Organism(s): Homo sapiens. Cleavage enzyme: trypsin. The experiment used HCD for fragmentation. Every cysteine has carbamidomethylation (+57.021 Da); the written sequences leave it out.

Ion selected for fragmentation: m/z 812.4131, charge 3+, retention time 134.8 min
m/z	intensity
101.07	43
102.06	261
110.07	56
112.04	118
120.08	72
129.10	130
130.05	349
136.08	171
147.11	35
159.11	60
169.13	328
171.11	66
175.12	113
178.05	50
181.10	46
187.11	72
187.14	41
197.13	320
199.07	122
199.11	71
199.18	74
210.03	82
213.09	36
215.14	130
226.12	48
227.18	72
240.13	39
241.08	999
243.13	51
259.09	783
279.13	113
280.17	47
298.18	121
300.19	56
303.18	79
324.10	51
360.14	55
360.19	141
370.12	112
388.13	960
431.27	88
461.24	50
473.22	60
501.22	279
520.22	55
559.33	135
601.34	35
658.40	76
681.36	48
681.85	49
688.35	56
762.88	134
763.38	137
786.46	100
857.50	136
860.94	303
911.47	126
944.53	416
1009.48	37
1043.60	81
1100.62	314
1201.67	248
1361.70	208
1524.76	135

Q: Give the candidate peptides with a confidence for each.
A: [Acetyl]-SEEIITPVYCTGVSAQVQKQR
Match probability: 0.99

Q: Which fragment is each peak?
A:
m/z 101.07: imm Q
m/z 102.06: a1
m/z 130.05: b1
m/z 136.08: imm Y
m/z 159.11: int(VS-CO)
m/z 169.13: int(PV-CO)
m/z 171.11: int(TP-CO)
m/z 175.12: y1
m/z 181.10: int(TP-H2O)
m/z 187.11: int(VS)
m/z 187.14: int(IT-CO)
m/z 197.13: int(PV)
m/z 199.11: int(TP)
m/z 199.18: int(II-CO)
m/z 215.14: int(IT)
m/z 227.18: int(II)
m/z 241.08: b2-H2O
m/z 243.13: int(EI)
m/z 259.09: b2
m/z 280.17: int(TPV-H2O)
m/z 298.18: int(TPV)
m/z 303.18: y2
m/z 324.10: int(YC)
m/z 360.14: a3
m/z 360.19: int(PVY)
m/z 370.12: b3-H2O
m/z 388.13: b3
m/z 431.27: y3
m/z 461.24: int(TPVY)
m/z 473.22: a4
m/z 501.22: b4
m/z 520.22: int(PVYC)
m/z 559.33: y4
m/z 601.34: y11 2+
m/z 658.40: y5
m/z 681.36: y12 2+
m/z 681.85: y12 2+ M+1
m/z 762.88: y13 2+
m/z 763.38: y13 2+ M+1
m/z 786.46: y6
m/z 857.50: y7
m/z 860.94: y15 2+
m/z 911.47: b8
m/z 944.53: y8
m/z 1043.60: y9
m/z 1100.62: y10
m/z 1201.67: y11
m/z 1361.70: y12
m/z 1524.76: y13

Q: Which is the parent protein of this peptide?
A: Calpain-1 catalytic subunit (CAPN1, P07384), residues 2 to 22.